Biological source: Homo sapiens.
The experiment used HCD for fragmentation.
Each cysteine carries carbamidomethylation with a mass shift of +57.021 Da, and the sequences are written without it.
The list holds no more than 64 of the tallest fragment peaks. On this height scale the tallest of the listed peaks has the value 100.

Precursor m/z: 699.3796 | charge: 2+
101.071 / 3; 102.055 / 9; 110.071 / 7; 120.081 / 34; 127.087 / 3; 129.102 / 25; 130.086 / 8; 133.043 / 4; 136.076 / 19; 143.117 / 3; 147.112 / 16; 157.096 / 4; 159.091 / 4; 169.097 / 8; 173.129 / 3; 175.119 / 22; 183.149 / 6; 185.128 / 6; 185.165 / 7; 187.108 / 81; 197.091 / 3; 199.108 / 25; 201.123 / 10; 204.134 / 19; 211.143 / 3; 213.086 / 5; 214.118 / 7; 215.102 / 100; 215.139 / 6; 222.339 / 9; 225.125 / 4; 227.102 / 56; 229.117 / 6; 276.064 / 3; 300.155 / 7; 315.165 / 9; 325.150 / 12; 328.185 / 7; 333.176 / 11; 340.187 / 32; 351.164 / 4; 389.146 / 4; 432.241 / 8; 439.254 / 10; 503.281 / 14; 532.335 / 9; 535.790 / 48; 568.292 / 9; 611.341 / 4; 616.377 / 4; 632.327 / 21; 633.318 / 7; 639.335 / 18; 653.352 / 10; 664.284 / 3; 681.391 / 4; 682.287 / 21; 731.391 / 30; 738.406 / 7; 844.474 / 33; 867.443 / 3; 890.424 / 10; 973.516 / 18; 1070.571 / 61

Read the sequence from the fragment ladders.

The precursor at m/z 699.3796 with charge 2+ has a neutral mass of 1396.745 Da.

y ions: C-terminus first, starting mass water plus a proton (19.018):
y1 147.112: +128.094 = K
y2 204.134: +57.022 = G
y3 333.176: +129.042 = E
y4 432.241: +99.065 = V
y5 503.281: +71.040 = A
y6 632.327: +129.046 = E
y7 731.391: +99.064 = V
y8 844.474: +113.083 = L/I
y9 973.516: +129.042 = E
y10 1070.571: +97.055 = P
MH+ exceeds the last y ion by 327.18, corresponding to an unresolved gap

b series from the N-terminal end, starting value H+ (1.007):
b2 215.102: +214.095 = a gap that may be D + V (this step gives no order)
b3 328.185: +113.083 = L/I

From these steps alone: {214.095}LPELVEAVEGK. Read L as L or I.

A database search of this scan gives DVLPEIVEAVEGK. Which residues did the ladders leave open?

DV weighs 214.095, for the gap of 214.095.
Peptide mass: 1396.745 Da (calculated).

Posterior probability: 99%
Peak assignments: 215.102 (b2), 187.108 (a2), 1070.571 (y10), 227.102 (PE internal), 535.790 (y10++), 844.474 (y8), 340.187 (LPE internal), 731.391 (y7), 129.102 (y1-H2O), 199.108 (PE-CO internal), 632.327 (y6), 204.134 (y2), 973.516 (y9), 639.335 (PEIVEA internal), 147.112 (y1), 503.281 (y5), 333.176 (y3), 201.123 (VE-CO internal), 439.254 (VLPE internal), 568.292 (PEIVE internal), 315.165 (y3-H2O), 102.055 (E immonium), 130.086 (y1-NH3), 432.241 (y4), 328.185 (b3), 300.155 (VEA internal), 229.117 (VE internal), 183.149 (LP-CO internal), 197.091 (b2-H2O), 211.143 (LP internal)